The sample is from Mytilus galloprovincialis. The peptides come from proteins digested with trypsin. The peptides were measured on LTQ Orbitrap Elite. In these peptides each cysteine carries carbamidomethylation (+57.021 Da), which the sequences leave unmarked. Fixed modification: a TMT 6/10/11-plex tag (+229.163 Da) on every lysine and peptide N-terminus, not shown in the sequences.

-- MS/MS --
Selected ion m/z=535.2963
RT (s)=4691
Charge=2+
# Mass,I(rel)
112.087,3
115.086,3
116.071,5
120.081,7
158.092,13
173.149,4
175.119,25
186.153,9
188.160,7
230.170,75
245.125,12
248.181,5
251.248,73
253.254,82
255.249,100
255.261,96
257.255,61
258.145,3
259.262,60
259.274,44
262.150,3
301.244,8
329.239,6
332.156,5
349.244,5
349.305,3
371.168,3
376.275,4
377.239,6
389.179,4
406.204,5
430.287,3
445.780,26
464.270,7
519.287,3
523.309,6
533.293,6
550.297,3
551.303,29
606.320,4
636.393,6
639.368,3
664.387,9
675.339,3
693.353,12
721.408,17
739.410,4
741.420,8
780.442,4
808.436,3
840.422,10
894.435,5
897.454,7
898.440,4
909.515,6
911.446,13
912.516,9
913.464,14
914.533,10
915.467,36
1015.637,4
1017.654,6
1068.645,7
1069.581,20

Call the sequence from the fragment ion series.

Neutral mass 1068.578 Da (precursor m/z 535.2963, 2+).

Take water plus a proton (19.018) as the start and read the y series from the C-terminus:
y1 175.119: +156.101 = R
y2 262.150: +87.031 = S
y4 406.204: +144.054 = maybe G + S; order not shown
y5 519.287: +113.083 = L/I
y6 606.320: +87.033 = S
y7 693.353: +87.033 = S
Taking the last y ion from MH+ leaves 376.23 = F with the terminal +229.16

The b series is read from the N-terminus and starts from a proton (1.007):
b1 377.239: +376.232 = F with the terminal +229.16
b2 464.270: +87.031 = S
b3 551.303: +87.033 = S
b4 664.387: +113.084 = L/I
b5 721.408: +57.021 = G
b6 808.436: +87.028 = S
MH+ - H2O - last b ion: 243.14 = maybe R + S; order not shown

The match is the peptide FSSLGSSR. Its calculated mass is 1068.577 Da. The ladders do not distinguish L from I.

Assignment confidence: 99%
Peak identities:
y1	175.119
y2	262.150
y4	406.204
y5	519.287
y6	606.320
y7	693.353
b1	377.239
b2	464.270
b3	551.303
b4	664.387
b5	721.408
b6	808.436
y1-NH3	158.092
y2-NH3	245.125
y3-NH3	332.156
y4-NH3	389.179
y7-H2O	675.339
b3-H2O	533.293
a1	349.244
a3	523.309
a4	636.393
a6	780.442
precursor	1069.581
R-NH3 immonium	112.087
F immonium	120.081
cleaved tag	230.170